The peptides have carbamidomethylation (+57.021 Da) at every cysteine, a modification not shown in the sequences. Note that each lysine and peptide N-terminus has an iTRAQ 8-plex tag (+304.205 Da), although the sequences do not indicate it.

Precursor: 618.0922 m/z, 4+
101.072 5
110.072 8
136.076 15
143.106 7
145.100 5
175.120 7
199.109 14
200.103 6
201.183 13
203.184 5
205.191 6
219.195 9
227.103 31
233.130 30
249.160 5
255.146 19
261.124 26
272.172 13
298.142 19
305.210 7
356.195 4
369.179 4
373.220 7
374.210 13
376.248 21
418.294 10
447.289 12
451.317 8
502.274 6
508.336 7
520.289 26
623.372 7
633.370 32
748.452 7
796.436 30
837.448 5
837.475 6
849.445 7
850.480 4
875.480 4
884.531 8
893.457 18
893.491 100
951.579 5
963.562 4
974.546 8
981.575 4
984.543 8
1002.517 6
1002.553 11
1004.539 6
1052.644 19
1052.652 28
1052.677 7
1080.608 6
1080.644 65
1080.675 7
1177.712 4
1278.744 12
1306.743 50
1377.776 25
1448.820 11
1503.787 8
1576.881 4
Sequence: AAPRPSPVPEAAQPYLFTPR
Assignment confidence: 99%
Other candidates: nothing close
PTMs: only the fixed ones | Theoretical neutral mass: 2468.3483 Da | Protein's organism: Felis catus | Observed mass: 2468.340 Da
Peak assignments: 101.072 = imm. Q, 136.076 = imm. Y, 175.120 = y1, 199.109 = TP internal, 200.103 = AQ internal, 227.103 = PE internal, 233.130 = PY-CO internal, 255.146 = y2-NH3, 261.124 = PY internal, 272.172 = y2, 298.142 = PEA internal, 356.195 = y3-NH3, 369.179 = PEAA internal, 373.220 = y3, 374.210 = PYL internal, 376.248 = b1, 447.289 = b2, 502.274 = y4-H2O, 520.289 = y4, 633.370 = y5, 796.436 = y6, 837.475 = b14^2, 875.480 = y7-H2O, 884.531 = b6, 893.491 = y7, 963.562 = b7-H2O, 981.575 = b7, 1004.539 = y8-NH3, 1052.652 = a8, 1080.644 = b8, 1177.712 = b9, 1278.744 = a10, 1306.743 = b10, 1377.776 = b11, 1448.820 = b12, 1576.881 = b13

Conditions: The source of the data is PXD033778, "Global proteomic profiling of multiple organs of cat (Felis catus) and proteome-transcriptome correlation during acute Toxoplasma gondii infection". Sample source (organism): Felis catus. The peptides result from digestion with trypsin. Measurements were performed with TripleTOF 5600 as the instrument.